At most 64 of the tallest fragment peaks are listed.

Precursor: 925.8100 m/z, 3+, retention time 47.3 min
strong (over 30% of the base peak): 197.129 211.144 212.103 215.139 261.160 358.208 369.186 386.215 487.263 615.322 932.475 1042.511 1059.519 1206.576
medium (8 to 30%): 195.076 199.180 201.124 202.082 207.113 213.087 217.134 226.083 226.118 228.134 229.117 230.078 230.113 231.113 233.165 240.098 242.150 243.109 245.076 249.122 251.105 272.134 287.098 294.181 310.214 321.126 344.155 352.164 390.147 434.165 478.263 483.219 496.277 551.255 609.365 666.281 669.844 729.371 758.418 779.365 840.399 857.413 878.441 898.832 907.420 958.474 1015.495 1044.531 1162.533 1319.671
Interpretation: IPSPTLFGNDINSVLFTTQNQTPNR picked at isotope +1
How sure: highly likely
Other possibilities: none in contention
PTMs: none; Elemental formula: C122H192N34O40; Intensity explained: 33%; Backbone bonds with an ion: 10 of 24; Source protein: Sucrase-isomaltase, intestinal (SI, P14410); Residues: 133-157; Observed mass: 2774.408 Da (M+1 peak); Order taken from the database: I1-P2, S3-T5, F7-V14, L15-F16, T18-Q19, P23-R25
What each peak is:
  211.144 b2
  272.134 y2-NH3
  287.098 int(GND)
  344.155 int(TQN)
  369.186 y3-NH3
  386.215 y3
  434.165 int(FGND)
  478.263 b5-H2O
  487.263 y4
  496.277 b5
  609.365 b6
  615.322 y5
  729.371 y6
  840.399 y7-NH3
  958.474 y8
  1059.519 y9
  1319.671 y11

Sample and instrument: Species sampled: Homo sapiens. Recorded for this sample: material: urinary exosomes. Enzymatic digestion was performed using trypsin. Fragmented by HCD.